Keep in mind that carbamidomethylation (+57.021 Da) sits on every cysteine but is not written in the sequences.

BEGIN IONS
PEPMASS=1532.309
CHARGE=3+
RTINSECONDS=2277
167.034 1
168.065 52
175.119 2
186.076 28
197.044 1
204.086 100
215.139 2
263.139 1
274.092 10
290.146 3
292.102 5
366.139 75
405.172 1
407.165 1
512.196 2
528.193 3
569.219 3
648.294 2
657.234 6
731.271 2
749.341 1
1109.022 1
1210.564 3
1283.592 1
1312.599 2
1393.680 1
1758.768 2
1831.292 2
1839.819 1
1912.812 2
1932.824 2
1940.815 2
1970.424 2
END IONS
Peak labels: HexNAc-2H2O oxonium (168.07); y1 (175.12); HexNAc-H2O oxonium (186.08); HexNAc oxonium (204.09); y2 (290.15); HexHexNAc oxonium (366.14); y3 (405.17); HexHexNAcFuc oxonium (512.20); Hex2HexNAc oxonium (528.19); y6 (648.29); y7 (749.34); Y0++ (1109.02); Y1++ (1210.56); Y1+Fuc++ (1283.59)
First choice: SLGSGGSVSQLFSNFTGSVDDR, glycosylated (about 2378 Da of glycan, composition uncertain) [90%]

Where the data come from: Proteolysis was carried out with trypsin. MS2 fragmentation method: HCD.